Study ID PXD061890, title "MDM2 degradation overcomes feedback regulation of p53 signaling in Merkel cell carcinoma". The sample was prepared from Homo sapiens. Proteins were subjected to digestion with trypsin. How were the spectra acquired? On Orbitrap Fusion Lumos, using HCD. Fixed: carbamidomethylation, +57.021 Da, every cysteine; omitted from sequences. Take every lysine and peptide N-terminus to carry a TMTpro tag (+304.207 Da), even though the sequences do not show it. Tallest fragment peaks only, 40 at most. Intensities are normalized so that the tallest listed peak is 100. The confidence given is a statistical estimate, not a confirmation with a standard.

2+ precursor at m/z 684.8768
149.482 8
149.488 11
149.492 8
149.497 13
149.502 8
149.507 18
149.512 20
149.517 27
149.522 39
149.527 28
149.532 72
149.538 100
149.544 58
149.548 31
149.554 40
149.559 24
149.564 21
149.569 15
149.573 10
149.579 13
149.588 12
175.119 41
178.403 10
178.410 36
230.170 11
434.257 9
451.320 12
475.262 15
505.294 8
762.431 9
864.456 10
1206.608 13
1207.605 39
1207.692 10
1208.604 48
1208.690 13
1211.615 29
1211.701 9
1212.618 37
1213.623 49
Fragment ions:
175.119 y1 +R
864.456 y8
505.294 b2 +AE
762.431 b5 +VAS
Hits:
1. AEVASFVADR (very likely, 90%)
Modifications: only the fixed ones; Molecular formula: C54[13C]7H98N14[15N]2O19; Calculated monoisotopic mass: 1367.7370 Da; Precursor mass error: +1.5 ppm; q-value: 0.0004; Species: Homo sapiens; Measured neutral mass: 1367.739 Da